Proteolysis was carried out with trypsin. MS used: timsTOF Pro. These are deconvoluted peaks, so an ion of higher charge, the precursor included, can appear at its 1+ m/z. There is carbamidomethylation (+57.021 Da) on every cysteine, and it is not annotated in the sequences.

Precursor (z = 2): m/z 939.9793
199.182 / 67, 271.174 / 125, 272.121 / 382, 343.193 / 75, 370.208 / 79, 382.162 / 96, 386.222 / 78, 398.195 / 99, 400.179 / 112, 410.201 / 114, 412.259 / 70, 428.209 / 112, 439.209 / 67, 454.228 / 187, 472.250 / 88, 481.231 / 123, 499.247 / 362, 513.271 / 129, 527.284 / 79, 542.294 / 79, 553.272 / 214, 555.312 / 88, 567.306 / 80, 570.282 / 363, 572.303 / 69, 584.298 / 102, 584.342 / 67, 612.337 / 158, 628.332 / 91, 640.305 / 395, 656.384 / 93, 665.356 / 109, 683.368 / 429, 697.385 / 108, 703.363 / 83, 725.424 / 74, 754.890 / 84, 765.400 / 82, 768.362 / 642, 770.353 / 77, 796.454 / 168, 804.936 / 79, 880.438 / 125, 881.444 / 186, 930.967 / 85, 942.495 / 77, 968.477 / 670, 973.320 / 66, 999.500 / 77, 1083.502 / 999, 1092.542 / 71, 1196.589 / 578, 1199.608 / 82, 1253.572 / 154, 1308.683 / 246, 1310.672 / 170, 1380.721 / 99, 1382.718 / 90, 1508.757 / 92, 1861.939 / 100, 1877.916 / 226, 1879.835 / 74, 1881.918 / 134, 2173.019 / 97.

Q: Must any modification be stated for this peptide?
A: No reportable modification.

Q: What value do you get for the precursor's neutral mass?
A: Result 1877.944 Da; calc: (m/z − 1.00728) × 2.

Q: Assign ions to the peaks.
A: y_4 (553.272), y_5 (640.305), y_6 (768.362), y_7 (881.444), y_8 (968.477), y_9 (1083.502), y_10 (1196.589), y_12 (1380.721), y_14 (1508.757), y_14++ (754.890), b_3 (272.121), b_5 (428.209), b_6 (499.247), b_7 (570.282), b_8 (683.368), b_9 (796.454), b_5-H2O (410.201), b_6-H2O (481.231), b_8-H2O (665.356), b_14-H2O (1308.683), a_7 (542.294), precursor-H2O++ (930.967)

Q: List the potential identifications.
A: AEAVGAALLDSLQSSQYR (0.99)

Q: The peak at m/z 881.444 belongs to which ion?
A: Assignment for m/z 881.444: y_7, i.e. the last 7 residues (LQSSQYR), charge 1+.

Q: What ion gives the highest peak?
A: At m/z 1083.502 the ion is y_9, which denotes the last 9 residues (DSLQSSQYR), charge 1+.